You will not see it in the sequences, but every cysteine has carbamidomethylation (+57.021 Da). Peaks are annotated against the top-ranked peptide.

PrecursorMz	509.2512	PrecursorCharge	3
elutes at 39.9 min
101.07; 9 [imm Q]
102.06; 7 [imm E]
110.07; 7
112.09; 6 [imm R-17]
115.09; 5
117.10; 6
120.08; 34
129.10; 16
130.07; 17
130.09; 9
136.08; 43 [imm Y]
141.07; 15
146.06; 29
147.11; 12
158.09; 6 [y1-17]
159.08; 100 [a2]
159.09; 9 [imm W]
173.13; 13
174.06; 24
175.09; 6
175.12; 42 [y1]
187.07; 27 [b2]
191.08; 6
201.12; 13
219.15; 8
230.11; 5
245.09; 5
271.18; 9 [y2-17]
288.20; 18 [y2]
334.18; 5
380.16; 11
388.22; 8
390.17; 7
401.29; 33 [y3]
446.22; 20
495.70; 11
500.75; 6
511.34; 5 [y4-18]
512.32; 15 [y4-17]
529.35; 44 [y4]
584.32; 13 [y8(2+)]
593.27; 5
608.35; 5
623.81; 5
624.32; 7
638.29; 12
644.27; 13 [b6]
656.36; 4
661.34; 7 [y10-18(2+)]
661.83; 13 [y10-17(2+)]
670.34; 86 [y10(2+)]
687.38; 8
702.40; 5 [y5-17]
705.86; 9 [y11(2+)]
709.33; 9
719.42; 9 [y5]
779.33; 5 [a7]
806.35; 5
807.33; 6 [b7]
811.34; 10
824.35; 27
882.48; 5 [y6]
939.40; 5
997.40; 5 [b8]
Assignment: DAGDREYW[Trp->Kynurenin]QLLR, probability 0.90
Modified residues: oxidation to kynurenine on W8
Backbone bonds with an ion: 9 of 11
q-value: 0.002
Source protein: Transcobalamin-2 (Tcn2, O88968)
Position in protein: 391-402
Protein's organism: Mus musculus
Neutral mass: 1524.732 Da
Residues whose order the peaks leave open: G3-D4, R5-E6

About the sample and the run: Organism(s): Mus musculus. The sample: material: blood plasma. The proteins were cleaved with trypsin. Fragmentation mode: HCD.